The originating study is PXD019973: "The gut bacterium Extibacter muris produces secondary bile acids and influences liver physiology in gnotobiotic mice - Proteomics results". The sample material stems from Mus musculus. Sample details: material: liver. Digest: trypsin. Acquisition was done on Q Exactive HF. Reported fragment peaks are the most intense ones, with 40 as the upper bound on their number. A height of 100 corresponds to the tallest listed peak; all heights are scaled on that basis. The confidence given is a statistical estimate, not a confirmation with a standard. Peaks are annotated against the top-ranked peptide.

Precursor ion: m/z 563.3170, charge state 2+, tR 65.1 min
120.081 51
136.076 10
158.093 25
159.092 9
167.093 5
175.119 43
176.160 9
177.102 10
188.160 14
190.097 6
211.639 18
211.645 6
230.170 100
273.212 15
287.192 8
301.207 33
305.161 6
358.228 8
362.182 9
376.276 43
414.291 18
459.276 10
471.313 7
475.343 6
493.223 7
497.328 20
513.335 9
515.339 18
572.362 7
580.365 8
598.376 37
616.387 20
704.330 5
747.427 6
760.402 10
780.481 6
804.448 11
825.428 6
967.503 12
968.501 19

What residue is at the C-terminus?
The residue is arginine (R).

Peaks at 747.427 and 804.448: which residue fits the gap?
The match is glycine (G): gap 57.021, residue mass 57.021.

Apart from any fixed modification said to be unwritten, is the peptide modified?
Yes - a TMT 6/10/11-plex tag on the N-terminus.

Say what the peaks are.
175.119 is y1; 825.428 is y7; 301.207 is b1; 414.291 is b2; 515.339 is b3; 616.387 is b4; 747.427 is b5; 804.448 is b6; 158.093 is y1-NH3; 305.161 is y2-NH3; 362.182 is y3-NH3; 493.223 is y4-NH3; 497.328 is b3-H2O; 598.376 is b4-H2O; 273.212 is a1; 120.081 is imm(F); 230.170 is cleaved tag

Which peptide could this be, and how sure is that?
(+229.16)-ALTTMGFR (99%)

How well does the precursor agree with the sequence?
Using the theoretical m/z of 563.3180, one obtains an error of -1.8 ppm.

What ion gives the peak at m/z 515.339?
The ion b3 accounts for m/z 515.339: the first 3 residues (ALT), charge 1+.